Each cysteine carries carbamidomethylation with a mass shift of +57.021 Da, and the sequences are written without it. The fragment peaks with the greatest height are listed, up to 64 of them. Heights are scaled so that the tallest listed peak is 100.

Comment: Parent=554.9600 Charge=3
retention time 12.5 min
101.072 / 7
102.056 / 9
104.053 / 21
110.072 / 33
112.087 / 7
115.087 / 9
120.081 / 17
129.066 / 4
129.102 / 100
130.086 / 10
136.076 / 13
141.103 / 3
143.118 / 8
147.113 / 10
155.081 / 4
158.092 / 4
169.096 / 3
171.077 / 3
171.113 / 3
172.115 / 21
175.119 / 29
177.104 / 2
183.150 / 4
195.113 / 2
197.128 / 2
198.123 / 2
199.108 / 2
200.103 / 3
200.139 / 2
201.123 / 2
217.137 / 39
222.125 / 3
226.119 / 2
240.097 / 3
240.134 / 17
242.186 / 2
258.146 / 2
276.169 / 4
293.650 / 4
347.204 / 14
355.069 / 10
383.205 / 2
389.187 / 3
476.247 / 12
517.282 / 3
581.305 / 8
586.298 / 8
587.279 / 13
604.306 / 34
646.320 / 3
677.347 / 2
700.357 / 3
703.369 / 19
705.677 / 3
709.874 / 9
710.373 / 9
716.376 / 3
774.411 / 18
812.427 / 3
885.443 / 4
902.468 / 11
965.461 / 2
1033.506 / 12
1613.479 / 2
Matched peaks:
m/z 101.07: immonium Q
m/z 102.06: immonium E
m/z 104.05: immonium M
m/z 112.09: immonium R-NH3
m/z 143.12: int. AV-CO
m/z 158.09: y1-NH3
m/z 171.11: int. AV
m/z 175.12: y1
m/z 200.10: int. QA
m/z 217.14: a2
m/z 240.13: int. KE-H2O
m/z 242.19: int. LK
m/z 258.15: int. KE
m/z 276.17: y2
m/z 293.65: y5-H2O++
m/z 347.20: y3
m/z 389.19: int. EKM
m/z 476.25: y4
m/z 517.28: int. KEKM
m/z 581.31: y10++
m/z 586.30: y5-H2O
m/z 587.28: y5-NH3
m/z 604.31: y5
m/z 703.37: y6
m/z 709.87: y12++
m/z 710.37: y12++ isotope
m/z 774.41: y7
m/z 885.44: y8-NH3
m/z 902.47: y8
m/z 1033.51: y9
Candidate: MLKEKMQAVQEATR (confidence 0.99)
Modifications: none
Chemical formula: C69H123N21O22S2
Calculated mass: 1661.8593 Da
Precursor error: -0.7 ppm
From protein: Plectin (PLEC, Q15149)
Species: Homo sapiens
Measured neutral mass: 1661.858 Da

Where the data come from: The sample was sourced from Homo sapiens. Sample conditions: material: primary fibroblasts; treatment: untreated control; extract: nuclear protein fraction; method: LC-MS/MS Q Exactive, data-dependent, label-free. Digested with trypsin. These are HCD spectra.